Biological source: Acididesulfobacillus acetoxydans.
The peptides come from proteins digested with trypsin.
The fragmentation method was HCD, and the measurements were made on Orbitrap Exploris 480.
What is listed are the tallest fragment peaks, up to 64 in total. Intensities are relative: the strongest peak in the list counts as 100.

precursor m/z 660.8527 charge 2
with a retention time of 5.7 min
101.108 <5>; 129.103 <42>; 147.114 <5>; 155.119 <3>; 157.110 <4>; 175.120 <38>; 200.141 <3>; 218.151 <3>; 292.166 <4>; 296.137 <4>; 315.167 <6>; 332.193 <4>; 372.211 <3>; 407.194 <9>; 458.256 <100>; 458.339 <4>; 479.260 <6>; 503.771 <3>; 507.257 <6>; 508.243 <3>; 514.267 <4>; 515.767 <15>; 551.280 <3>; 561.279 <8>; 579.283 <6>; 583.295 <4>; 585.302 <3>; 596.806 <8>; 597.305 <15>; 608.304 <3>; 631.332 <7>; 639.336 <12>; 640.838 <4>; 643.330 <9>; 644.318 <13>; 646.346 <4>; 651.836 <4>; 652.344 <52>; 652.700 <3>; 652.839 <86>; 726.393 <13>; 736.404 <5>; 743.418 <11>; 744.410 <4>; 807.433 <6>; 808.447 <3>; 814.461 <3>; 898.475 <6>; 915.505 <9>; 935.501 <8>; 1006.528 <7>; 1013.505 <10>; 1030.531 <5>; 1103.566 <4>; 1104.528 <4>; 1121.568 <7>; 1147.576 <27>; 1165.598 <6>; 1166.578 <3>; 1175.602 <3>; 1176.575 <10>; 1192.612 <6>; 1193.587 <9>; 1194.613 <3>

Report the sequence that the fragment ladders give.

Precursor: m/z 660.8527; charge: 2+; neutral mass: 1319.691 Da.

Reading the y ions from the C-terminus, with water plus a proton (19.018) as the start:
y1 147.114: +128.096 = K
y2 218.151: +71.037 = A
y3 332.193: +114.042 = N
y4 479.260: +147.067 = F
y5 608.304: +129.044 = E
y6 736.404: +128.100 = K
y7 807.433: +71.029 = A
y? 935.501: +128.068 = perhaps Q, or A + G (order unknown)
y? 1006.528: +71.027 = A
y? 1121.568: +115.040 = D
y? 1192.612: +71.044 = A
Intact peptide (MH+) less the final y ion: 128.09 = K

b series, read from the N-terminus, starting from a proton (1.007):
b2 200.141: +199.134 = perhaps A + K (order unknown)
b3 315.167: +115.026 = D
b? 514.267: +199.100 = perhaps A + Q (order unknown)
b? 585.302: +71.035 = A
b? 1103.566: +518.264 = a gap, not read here
From the last b ion up to MH+ less water: 199.12 = perhaps A + K (order unknown)

What the steps support is KADA{128.068}AKEFNAK; they leave the rest open.

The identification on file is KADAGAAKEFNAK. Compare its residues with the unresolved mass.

- GA: calculated 128.059, observed 128.068
Its calculated mass is 1319.683 Da, and the precursor gives 1319.691.

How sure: 99%
Peak annotations: 101.11: a1 | 129.10: y1-H2O | 147.11: y1 | 200.14: b2 | 218.15: y2 | 315.17: b3 | 332.19: y3 | 479.26: y4 | 503.77: y10++ | 514.27: b6 | 561.28: y11++ | 579.28: b12-NH3++ | 585.30: b7 | 596.81: y12++ | 608.30: y5 | 651.84: parent-H2O++ | 652.34: parent-NH3++ | 736.40: y6 | 807.43: y7 | 935.50: y9 | 1006.53: y10 | 1103.57: b11 | 1104.53: y11-NH3 | 1121.57: y11 | 1192.61: y12